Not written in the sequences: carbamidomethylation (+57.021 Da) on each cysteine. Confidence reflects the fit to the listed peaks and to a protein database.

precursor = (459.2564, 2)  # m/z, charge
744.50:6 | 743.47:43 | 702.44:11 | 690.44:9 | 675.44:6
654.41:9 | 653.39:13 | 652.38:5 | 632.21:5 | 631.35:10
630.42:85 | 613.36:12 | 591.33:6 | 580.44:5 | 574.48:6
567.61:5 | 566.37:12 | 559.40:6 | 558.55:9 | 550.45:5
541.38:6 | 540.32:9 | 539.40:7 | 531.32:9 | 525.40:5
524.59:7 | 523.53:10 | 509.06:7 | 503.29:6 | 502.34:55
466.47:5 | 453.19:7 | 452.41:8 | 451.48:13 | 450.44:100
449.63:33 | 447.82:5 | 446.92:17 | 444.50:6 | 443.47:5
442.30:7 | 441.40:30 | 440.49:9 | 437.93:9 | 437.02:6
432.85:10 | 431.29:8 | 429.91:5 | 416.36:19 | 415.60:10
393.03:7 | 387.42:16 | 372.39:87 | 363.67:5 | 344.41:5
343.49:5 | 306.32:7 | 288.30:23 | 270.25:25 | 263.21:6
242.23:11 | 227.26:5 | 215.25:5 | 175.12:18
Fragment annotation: 387.42 y3 +VLR, 502.34 y4 +D, 630.42 y5 +Q, 743.47 y6 +L, 372.39 y6²⁺, 416.36 b4, 531.32 b5 +D, 175.12 b2 or y1, 270.25 b3-H2O or y2-H2O, 288.30 y2 or b3, 613.36 b6-NH3 or y5-NH3, 450.44 precursor-H2O²⁺, 631.35 y5 isotope, 744.50 y6 isotope
Possible peptides:
* SSLQDVLR | 0.99
Mods: none
Molecular formula: C38H68N12O14
Monoisotopic mass: 916.4978 Da
Matched intensity: 55%
Bonds covered: 4 of 7
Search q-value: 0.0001
Residues the ladder does not order: V6-R8

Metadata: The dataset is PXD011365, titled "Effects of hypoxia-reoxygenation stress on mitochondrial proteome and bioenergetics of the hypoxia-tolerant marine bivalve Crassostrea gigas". The sample derives from Magallana gigas. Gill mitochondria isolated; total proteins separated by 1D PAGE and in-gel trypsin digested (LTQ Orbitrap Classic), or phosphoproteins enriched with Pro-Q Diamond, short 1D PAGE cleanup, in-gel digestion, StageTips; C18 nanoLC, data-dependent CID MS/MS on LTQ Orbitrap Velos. Experimental condition: material: gill mitochondria; extract: phosphoprotein-enriched mitochondrial proteins. Protease: trypsin. Fragment masses are of low resolution, good to about 0.5 m/z.